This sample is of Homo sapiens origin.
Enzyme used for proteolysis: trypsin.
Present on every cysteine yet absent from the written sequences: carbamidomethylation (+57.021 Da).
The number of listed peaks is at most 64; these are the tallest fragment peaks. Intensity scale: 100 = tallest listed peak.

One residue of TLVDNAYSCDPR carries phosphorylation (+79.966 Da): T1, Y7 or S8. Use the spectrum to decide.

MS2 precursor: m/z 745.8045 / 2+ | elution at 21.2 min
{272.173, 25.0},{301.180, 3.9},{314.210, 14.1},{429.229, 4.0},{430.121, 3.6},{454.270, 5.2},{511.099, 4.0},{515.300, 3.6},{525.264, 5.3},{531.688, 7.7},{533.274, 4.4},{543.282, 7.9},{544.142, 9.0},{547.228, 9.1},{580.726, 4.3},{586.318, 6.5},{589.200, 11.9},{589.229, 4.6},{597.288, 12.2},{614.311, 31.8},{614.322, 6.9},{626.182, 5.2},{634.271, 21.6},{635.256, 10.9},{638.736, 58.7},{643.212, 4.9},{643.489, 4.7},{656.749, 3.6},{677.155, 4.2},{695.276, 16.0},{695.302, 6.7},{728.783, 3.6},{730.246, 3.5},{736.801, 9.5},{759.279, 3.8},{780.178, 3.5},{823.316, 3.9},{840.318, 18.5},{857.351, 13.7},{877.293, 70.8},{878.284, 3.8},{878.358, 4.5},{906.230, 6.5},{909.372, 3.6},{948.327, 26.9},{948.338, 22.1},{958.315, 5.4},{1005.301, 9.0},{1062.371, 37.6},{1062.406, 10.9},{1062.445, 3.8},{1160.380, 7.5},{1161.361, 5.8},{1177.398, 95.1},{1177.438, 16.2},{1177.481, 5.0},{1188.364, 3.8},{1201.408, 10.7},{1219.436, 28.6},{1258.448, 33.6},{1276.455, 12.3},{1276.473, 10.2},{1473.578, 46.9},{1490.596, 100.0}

The site is Y7, that is, TLVDNAY[+79.9663]SCDPR. Putting the modification on Y7 matches y5 at 634.271 and b7 at 857.351; putting it on S8 does not. Putting the modification on Y7 matches y10 2+ at 638.736, y6 at 877.293 and y9 at 1177.398; putting it on T1 does not.

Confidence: confident
Identified fragments: 272.17 -> y2, 314.21 -> b3, 429.23 -> b4, 525.26 -> b5-H2O, 531.69 -> y8 2+, 543.28 -> b5, 544.14 -> internal-DNAY[+79.9663], 547.23 -> y4, 586.32 -> a6, 589.20 -> y9 2+, 597.29 -> b6-NH3, 614.31 -> b6, 634.27 -> y5, 638.74 -> y10 2+, 695.28 -> y11 2+, 736.80 -> precursor-H2O 2+, 840.32 -> b7-NH3, 857.35 -> b7, 877.29 -> y6, 948.33 -> y7, 1062.37 -> y8, 1160.38 -> y9-NH3, 1177.40 -> y9, 1201.41 -> b10-H2O, 1219.44 -> b10, 1258.45 -> y10-H2O, 1276.47 -> y10, 1490.60 -> precursor